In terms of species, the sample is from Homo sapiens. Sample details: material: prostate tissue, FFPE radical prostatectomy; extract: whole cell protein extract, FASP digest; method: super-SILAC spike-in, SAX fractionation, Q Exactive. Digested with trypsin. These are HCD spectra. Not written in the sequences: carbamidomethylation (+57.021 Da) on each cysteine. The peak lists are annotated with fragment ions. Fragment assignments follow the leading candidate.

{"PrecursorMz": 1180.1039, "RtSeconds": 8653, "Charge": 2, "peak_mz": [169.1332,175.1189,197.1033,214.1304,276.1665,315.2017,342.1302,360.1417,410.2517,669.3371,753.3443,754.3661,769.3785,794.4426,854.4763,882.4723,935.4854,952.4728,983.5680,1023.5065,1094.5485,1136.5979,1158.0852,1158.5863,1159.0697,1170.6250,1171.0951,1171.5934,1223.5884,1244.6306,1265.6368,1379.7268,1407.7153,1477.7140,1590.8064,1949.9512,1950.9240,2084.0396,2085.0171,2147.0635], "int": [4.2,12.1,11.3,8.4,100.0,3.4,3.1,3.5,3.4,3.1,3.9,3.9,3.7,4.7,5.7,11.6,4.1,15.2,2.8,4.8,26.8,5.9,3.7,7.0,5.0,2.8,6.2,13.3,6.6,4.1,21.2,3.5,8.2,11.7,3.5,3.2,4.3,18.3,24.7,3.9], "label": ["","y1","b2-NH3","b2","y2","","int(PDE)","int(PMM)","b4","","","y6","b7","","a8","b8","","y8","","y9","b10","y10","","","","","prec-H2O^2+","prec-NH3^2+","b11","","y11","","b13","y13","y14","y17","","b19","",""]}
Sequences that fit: {"GRPVPMMIPDELAPTYSLDTR": "fairly high"}
Mods: none | Elemental formula: C103H167N27O32S2 | Precursor error: +9.3 ppm | Share of listed intensity explained: 79% | Bonds covered: 11 of 20 | Observed mass: 2358.193 Da